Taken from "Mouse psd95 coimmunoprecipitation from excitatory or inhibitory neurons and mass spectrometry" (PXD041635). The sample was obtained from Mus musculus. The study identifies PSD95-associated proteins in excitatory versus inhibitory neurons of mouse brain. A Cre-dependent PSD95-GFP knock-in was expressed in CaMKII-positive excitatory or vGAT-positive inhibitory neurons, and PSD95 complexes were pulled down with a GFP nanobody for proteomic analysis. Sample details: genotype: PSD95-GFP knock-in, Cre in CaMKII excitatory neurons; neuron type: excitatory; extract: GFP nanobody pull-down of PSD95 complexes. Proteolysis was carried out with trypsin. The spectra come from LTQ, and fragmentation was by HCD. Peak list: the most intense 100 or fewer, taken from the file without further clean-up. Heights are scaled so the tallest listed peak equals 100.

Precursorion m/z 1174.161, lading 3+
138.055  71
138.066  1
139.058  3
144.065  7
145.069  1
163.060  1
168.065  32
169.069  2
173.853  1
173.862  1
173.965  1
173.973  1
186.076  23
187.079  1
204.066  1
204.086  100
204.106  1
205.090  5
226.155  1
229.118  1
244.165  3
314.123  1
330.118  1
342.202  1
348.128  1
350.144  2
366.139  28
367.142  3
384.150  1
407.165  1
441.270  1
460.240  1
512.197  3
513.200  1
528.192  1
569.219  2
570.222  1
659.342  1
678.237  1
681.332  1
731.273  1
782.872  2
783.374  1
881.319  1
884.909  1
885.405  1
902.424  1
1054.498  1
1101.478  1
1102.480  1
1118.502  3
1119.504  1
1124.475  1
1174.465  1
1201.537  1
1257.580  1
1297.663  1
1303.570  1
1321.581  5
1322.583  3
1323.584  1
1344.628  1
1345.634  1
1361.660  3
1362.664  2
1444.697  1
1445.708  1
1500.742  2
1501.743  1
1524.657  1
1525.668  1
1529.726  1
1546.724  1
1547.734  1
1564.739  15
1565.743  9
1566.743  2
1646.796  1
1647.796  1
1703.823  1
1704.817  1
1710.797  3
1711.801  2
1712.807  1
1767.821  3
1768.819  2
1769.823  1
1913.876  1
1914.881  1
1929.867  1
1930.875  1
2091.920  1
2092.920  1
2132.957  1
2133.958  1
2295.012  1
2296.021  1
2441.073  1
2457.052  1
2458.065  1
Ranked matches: no confident match